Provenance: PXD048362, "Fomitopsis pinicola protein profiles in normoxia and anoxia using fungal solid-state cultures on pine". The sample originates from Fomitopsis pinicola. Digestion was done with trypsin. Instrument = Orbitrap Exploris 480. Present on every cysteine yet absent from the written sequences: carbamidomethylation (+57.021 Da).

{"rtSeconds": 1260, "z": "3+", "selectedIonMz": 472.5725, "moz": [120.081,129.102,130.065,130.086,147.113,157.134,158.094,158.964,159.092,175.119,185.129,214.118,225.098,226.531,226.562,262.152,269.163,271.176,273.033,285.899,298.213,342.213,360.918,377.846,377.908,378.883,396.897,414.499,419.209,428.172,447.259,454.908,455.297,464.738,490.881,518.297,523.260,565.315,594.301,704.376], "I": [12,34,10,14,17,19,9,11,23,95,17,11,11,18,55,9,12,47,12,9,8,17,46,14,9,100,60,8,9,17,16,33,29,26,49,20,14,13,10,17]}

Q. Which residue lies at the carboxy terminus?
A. Arginine, R.

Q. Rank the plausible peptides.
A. AIHSGVEQANFSR, high, 99%

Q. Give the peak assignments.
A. immonium F at 120.081 | a2 at 157.134 | y1-NH3 at 158.094 | y1 at 175.119 | b2 at 185.129 | y2 at 262.152 | y4 at 523.260 | b6 at 565.315 | y5 at 594.301

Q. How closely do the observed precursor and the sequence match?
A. Expected m/z 472.5724; deviation +0.2 ppm.

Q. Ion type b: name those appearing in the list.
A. b2 and b6.

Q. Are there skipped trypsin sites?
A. None.